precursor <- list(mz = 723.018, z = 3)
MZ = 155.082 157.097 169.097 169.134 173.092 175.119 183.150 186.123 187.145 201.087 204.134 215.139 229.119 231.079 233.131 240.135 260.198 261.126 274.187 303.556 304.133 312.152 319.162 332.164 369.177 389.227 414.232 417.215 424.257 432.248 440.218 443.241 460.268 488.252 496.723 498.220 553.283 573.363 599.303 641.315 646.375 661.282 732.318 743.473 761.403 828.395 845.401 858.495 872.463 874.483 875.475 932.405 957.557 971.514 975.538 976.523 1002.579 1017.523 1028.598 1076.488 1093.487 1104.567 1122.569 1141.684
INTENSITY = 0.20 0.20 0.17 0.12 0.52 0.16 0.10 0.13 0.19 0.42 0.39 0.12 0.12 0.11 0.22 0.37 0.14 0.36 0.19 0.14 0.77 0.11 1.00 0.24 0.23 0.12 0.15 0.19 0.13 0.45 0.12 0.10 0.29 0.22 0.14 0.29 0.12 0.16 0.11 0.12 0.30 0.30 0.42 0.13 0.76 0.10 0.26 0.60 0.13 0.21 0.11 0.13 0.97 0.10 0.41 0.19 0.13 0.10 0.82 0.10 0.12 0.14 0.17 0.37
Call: AEPAAEEYALM(+15.99)TIDTIIN(+0.98)GK (high)
Modifications: oxidation on M11 and deamidation on N18
Taxon: Bos taurus
Order taken from the database: A1-E2, P3-A4, E6-A9, T15-I16, G19-K20
Peak identities: y2 at 204.134 | y3 at 319.162 | y4 at 432.248 | y6 at 646.375 | y7 at 761.403 | y8 at 874.483 | y9 at 975.538 | y10 at 1122.569 | b2 at 201.087 | b4 at 369.177 | b5 at 440.218 | b9 at 932.405 | y2-H2O at 186.123 | y4-H2O at 414.232 | y10-H2O at 1104.567 | y10-NH3²⁺ at 553.283 | a2 at 173.092 | PAA internal at 240.135 | ALM(+15.99) internal at 332.164 | PAAEE internal at 498.220 | PAAEEY internal at 661.282

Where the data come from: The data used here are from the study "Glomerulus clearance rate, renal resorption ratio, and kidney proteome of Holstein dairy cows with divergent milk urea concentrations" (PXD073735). The specimen is from Bos taurus. Recorded for this sample: strain: German Holstein; material: kidney cortex and medulla; medium: total mixed ration, 15% crude protein. Proteins were subjected to digestion with trypsin. The spectra were recorded on Q Exactive HF.